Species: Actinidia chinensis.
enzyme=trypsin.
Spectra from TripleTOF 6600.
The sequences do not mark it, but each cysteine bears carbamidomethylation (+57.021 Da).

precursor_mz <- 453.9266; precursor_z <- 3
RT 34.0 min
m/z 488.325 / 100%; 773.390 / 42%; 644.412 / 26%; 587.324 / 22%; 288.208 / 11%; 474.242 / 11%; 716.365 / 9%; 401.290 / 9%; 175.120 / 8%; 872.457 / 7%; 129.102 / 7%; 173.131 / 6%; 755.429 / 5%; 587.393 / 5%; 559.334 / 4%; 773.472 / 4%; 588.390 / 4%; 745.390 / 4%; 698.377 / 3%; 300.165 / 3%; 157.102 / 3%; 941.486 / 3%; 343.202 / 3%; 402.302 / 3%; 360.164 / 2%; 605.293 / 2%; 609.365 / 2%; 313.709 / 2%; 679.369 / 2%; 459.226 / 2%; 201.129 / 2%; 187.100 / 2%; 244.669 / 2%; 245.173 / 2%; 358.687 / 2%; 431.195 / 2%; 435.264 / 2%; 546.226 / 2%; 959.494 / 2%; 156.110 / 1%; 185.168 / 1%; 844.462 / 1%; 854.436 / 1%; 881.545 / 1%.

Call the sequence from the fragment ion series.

Precursor: m/z 453.9266; charge: 3+; neutral mass: 1358.758 Da.

The y series is read from the C-terminus and starts from water plus a proton (19.018):
y1 175.120: +156.102 = R
y2 288.208: +113.088 = L/I
y3 401.290: +113.082 = L/I
y4 488.325: +87.035 = S
y5 587.393: +99.068 = V
y6 644.412: +57.019 = G
y7 773.472: +129.060 = E
How far from the last y ion to MH+? 586.29 = unidentified residues

b series read N-terminus first; origin at a proton (1.007):
b 343.202: +342.195 = a gap that could be R + W
b 474.242: +131.040 = M
b 587.324: +113.082 = L/I
b 716.365: +129.041 = E
b 773.390: +57.025 = G
b 872.457: +99.067 = V
b 959.494: +87.037 = S
Last b ion to whole peptide (MH+, less water): 382.26 = unidentified residues

That gives {342.195}MLEGVSLLR; these steps do not settle the rest. I and L are not distinguished.

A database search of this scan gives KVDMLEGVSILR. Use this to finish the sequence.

342.195 = KVD (calculated 342.190)
Calculated mass 1358.759 Da; observed 1358.758 Da.

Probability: 99%
Identified fragments: {"y1+": 175.120, "y4++": 244.669, "y2+": 288.208, "y6-H2O++": 313.709, "b3+": 343.202, "b6++": 358.687, "int. DML": 360.164, "y3+": 401.290, "y8-NH3++": 435.264, "b4+": 474.242, "y4+": 488.325, "a5+": 559.334, "b5+": 587.324, "y5+": 587.393, "y6+": 644.412, "b6+": 716.365, "b7+": 773.390, "y7+": 773.472, "a8+": 844.462, "b8-H2O+": 854.436, "b8+": 872.457, "b9-H2O+": 941.486, "b9+": 959.494}